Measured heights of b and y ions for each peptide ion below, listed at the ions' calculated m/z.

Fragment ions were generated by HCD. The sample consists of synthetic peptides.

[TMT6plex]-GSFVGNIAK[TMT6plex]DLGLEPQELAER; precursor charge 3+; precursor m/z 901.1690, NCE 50
175.119 98 = y1
287.192 44 = b1
304.162 13 = y2
374.224 92 = b2
375.199 14 = y3
488.283 34 = y4
521.292 100 = b3
617.325 9 = y5
620.361 45 = b4
666.906 6 = b9++
677.382 46 = b5
724.419 34 = b10++
745.384 5 = y6
780.961 5 = b11++
791.425 90 = b6
809.472 12 = b12++
842.437 69 = y7
866.014 3 = b13++
904.509 18 = b7
930.535 4 = b14++
971.479 5 = y8
975.546 13 = b8
1084.563 2 = y9
1141.585 10 = y10
1254.669 23 = y11
1369.696 3 = y12

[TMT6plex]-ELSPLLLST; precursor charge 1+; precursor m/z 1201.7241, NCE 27
359.213 12 = b1
472.297 25 = b2
559.329 81 = b3
643.403 19 = y6
656.382 2 = b4
730.435 4 = y7
769.466 50 = b5
843.519 2 = y8
882.550 96 = b6
995.634 100 = b7
1082.666 41 = b8

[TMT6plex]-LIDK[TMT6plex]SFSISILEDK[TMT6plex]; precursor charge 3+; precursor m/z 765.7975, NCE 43
343.254 55 = b1
376.276 100 = y1
456.338 15 = b2
464.815 8 = b4++
491.303 27 = y2
508.331 13 = b5++
571.365 41 = b3
581.865 17 = b6++
620.345 22 = y3
625.381 35 = b7++
681.924 12 = b8++
725.440 25 = b9++
733.429 21 = y4
781.982 3 = b10++
838.524 2 = b11++
846.513 7 = y5
863.014 6 = y11++
928.623 1 = b4
933.545 13 = y6
960.558 2 = b13++
977.069 2 = y13++
1015.655 1 = b5
1046.630 4 = y7
1133.661 4 = y8
1162.724 2 = b6
1249.756 2 = b7

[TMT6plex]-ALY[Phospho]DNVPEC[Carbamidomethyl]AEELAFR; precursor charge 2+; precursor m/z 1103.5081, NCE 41
175.119 51 = y1
301.207 100 = b1
322.187 15 = y2
393.224 14 = y3
414.291 51 = b2
506.309 34 = y4
635.351 26 = y5
657.321 14 = b3
764.394 5 = y6
772.348 53 = b4
835.431 9 = y7
886.391 60 = b5
985.459 31 = b6
995.461 16 = y8
1124.504 4 = y9
1211.555 3 = b8
1221.557 44 = y10
1320.625 7 = y11
1434.668 19 = y12
1549.695 4 = y13

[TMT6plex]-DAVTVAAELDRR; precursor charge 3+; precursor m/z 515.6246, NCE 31
166.114 100 = y2++
175.119 31 = y1
280.169 8 = y4++
331.220 8 = y2
380.209 3 = y6++
415.728 4 = y7++
416.234 12 = b2
446.247 3 = y3
465.262 3 = y8++
565.320 6 = y10++
616.350 21 = b4
685.878 14 = b11++
688.374 4 = y5
715.419 14 = b5
786.456 8 = b6
830.448 3 = y7
857.493 4 = b7
986.536 4 = b8
1214.647 16 = b10

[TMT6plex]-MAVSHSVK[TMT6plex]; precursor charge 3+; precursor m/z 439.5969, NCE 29
350.221 18 = y4++
376.276 39 = y1
378.207 37 = b5++
421.723 36 = b6++
432.248 10 = b2
475.344 46 = y2
531.316 22 = b3
562.376 100 = y3
618.348 67 = b4

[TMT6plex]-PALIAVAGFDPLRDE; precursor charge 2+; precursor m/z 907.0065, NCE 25
398.260 4 = b2
419.188 1 = y3
511.344 9 = b3
624.428 12 = b4
629.325 100 = y5
695.465 6 = b5
744.352 2 = y6
775.966 6 = b13++
794.534 9 = b6
833.480 14 = b14++
865.571 8 = b7
922.592 2 = b8
948.442 5 = y8
1019.479 4 = y9
1069.661 2 = b9
1118.548 2 = y10
1184.688 36 = b10
1189.585 5 = y11

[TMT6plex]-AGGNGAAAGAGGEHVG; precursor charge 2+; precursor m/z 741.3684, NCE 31
301.207 2 = b1
312.167 17 = y3
415.250 2 = b3
441.209 2 = y4
498.231 1 = y5
529.293 2 = b4
555.252 4 = y6
586.315 2 = b5
626.289 3 = y7
654.318 100 = b14++
657.352 6 = b6
683.311 5 = y8
703.852 38 = b15++
728.389 10 = b7
754.348 3 = y9
799.426 9 = b8
825.385 2 = y10
856.447 5 = b9
927.485 7 = b10
984.506 3 = b11
1041.527 5 = b12
1170.570 33 = b13
1181.529 2 = y15

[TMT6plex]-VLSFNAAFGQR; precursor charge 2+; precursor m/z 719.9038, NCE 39
175.119 56 = y1
303.178 5 = y2
329.239 100 = b1
360.199 11 = y3
442.323 41 = b2
507.267 11 = y4
529.355 34 = b3
578.305 10 = y5
649.342 14 = y6
676.423 23 = b4
763.385 13 = y7
790.466 42 = b5
861.503 39 = b6
910.453 14 = y8
932.540 36 = b7
997.485 41 = y9
1079.609 10 = b8
1110.569 67 = y10
1136.630 8 = b9

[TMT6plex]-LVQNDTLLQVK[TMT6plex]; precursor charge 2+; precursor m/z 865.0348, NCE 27
343.254 76 = b1
376.276 100 = y1
442.323 70 = b2
475.344 47 = y2
570.381 30 = b3
603.403 44 = y3
644.377 1 = y9++
684.424 12 = b4
693.911 3 = y10++
716.487 26 = y4
799.451 51 = b5
829.571 10 = y5
900.499 11 = b6
930.619 34 = y6
1013.583 16 = b7
1045.646 7 = y7
1126.667 16 = b8
1159.688 10 = y8
1254.725 13 = b9
1287.747 14 = y9
1353.794 11 = b10
1386.815 11 = y10

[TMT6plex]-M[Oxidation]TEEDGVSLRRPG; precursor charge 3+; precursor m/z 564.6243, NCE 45
173.092 19 = y2
243.151 1 = y4++
299.693 4 = y5++
329.193 15 = y3
343.209 4 = y6++
377.206 4 = b1
392.743 9 = y7++
421.254 100 = y8++
478.253 3 = b2
478.767 10 = y9++
485.294 2 = y4
543.289 47 = y10++
598.378 1 = y5
607.296 4 = b3
607.810 25 = y11++
658.334 6 = y12++
685.410 5 = y6
841.500 4 = y8
851.365 2 = b5
908.387 2 = b6
956.527 1 = y9

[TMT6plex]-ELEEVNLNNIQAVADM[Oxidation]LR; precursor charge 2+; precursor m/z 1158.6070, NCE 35
175.119 27 = y1
288.203 12 = y2
359.213 73 = b1
435.238 23 = y3
472.297 35 = b2
550.265 4 = y4
601.339 62 = b3
621.302 8 = y5
730.382 100 = b4
791.408 8 = y7
829.450 62 = b5
919.467 8 = y8
943.493 62 = b6
1056.578 35 = b7
1146.594 4 = y10
1170.620 23 = b8
1260.636 8 = y11
1284.663 31 = b9
1373.721 4 = y12
1397.747 23 = b10
1487.763 12 = y13
1525.806 12 = b11
1586.832 4 = y14
1596.843 8 = b12
1695.911 8 = b13
1715.875 4 = y15
1881.976 8 = b15

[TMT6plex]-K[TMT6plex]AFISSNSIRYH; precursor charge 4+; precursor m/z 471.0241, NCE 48
156.077 100 = y1
294.218 31 = b1++
319.140 13 = y2
329.736 63 = b2++
338.182 10 = y5++
403.270 71 = b3++
459.812 15 = b4++
475.241 8 = y3
503.328 11 = b5++
546.845 4 = b6++
587.428 9 = b1
588.325 4 = y4
603.866 4 = b7++
658.465 4 = b2
675.357 6 = y5
789.400 2 = y6
805.534 4 = b3
876.432 2 = y7
963.464 3 = y8

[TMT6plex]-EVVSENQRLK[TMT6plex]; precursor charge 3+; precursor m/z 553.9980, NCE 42
323.234 6 = y3++
359.213 69 = b1
376.276 100 = y1
387.263 9 = y4++
444.285 41 = y5++
458.281 75 = b2
489.360 88 = y2
508.806 2 = y6++
552.322 13 = y7++
557.350 67 = b3
586.317 27 = b8++
601.856 23 = y8++
642.859 6 = b9++
644.382 46 = b4
651.391 38 = y9++
773.424 32 = b5
1015.526 5 = b7
1103.637 14 = y7
1202.705 7 = y8